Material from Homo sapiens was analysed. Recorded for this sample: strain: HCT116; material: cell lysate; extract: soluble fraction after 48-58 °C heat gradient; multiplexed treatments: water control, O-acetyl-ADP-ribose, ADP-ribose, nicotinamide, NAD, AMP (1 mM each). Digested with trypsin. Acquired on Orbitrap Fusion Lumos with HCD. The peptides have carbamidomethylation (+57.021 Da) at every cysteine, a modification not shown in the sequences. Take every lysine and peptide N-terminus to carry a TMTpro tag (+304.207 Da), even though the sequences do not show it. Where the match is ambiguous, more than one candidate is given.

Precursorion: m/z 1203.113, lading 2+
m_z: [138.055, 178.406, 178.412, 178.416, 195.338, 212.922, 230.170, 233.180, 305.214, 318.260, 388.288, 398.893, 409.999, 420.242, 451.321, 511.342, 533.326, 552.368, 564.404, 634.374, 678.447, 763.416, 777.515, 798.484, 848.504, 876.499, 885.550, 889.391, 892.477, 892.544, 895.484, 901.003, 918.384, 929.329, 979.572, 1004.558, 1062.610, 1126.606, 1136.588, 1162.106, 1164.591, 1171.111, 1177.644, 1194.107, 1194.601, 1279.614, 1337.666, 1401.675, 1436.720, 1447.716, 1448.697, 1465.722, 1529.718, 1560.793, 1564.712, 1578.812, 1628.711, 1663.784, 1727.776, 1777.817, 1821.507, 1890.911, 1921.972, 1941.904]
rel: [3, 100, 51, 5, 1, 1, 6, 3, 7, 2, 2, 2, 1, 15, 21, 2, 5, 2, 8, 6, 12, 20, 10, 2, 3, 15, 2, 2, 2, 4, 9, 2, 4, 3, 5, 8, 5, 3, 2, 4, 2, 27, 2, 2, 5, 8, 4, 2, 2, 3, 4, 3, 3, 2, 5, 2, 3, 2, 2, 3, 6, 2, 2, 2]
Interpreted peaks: y1 451.321, y2 564.404, y3 678.447, y4 777.515, y5 892.544, y6 979.572, y7 1126.606, y9 1401.675, y10 1529.718, b1 420.242, b2 533.326, b3 634.374, b4 763.416, b5 876.499, b6 1004.558, b7 1164.591, b8 1279.614, b11 1628.711, b12 1727.776, y7-CH4SO 1062.610, y8-CH4SO 1177.644, y9-CH4SO 1337.666, y10-CH4SO 1465.722, y11-CH4SO 1578.812, b11-CH4SO 1564.712, b12-CH4SO 1663.784, b13-CH4SO 1777.817, b14-CH4SO 1890.911, a5 848.504, a7 1136.588, precursor-CH4SO++ 1171.111, precursor-H2O++ 1194.107, precursor-NH3++ 1194.601, intact tag 305.214
Matches: {"DLTEIQCDM[+15.9949]SDVNLK": 0.99}
Mods: oxidation on M9
Theoretical neutral mass: 2404.2111 Da
Cleavages seen: 14 of 14
Protein's organism: Homo sapiens
Observed mass: 2404.211 Da
Order not fixed by the main ion series: none